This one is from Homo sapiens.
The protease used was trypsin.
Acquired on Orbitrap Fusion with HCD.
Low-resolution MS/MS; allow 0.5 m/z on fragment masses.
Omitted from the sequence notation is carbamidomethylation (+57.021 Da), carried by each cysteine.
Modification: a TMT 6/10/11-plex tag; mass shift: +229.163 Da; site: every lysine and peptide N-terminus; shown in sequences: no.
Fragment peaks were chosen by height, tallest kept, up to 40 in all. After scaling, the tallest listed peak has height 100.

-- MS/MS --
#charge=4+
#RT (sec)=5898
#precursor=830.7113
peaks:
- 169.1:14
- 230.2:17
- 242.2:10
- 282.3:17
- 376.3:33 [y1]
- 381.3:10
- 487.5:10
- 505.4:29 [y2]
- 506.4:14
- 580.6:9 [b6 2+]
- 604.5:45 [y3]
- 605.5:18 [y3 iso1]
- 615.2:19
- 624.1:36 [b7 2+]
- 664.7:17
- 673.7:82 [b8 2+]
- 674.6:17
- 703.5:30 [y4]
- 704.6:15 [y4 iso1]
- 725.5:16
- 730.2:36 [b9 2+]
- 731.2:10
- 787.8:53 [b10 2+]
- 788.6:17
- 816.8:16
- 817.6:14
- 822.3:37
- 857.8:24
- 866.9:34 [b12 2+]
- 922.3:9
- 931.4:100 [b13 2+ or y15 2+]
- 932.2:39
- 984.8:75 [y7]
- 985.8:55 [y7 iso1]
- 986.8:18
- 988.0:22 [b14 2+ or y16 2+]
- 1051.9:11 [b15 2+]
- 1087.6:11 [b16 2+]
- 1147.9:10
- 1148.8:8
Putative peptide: KEEENASVIDSAELQAYPALVVEK
Reliability: very high
Modified residues: only the fixed ones | Formula: C139[13C]12H246N31[15N]3O48 | Calculated monoisotopic mass: 3318.8167 Da | Precursor mass error: -0.2 ppm | Backbone bonds with an ion: 13 of 23 | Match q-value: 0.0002 | Protein match: DNA-dependent protein kinase catalytic subunit (PRKDC, P78527) | Residues: 3426-3449 | Order not shown by the fragments: K1-A6, S11-A12, E13-Q15, P18-L20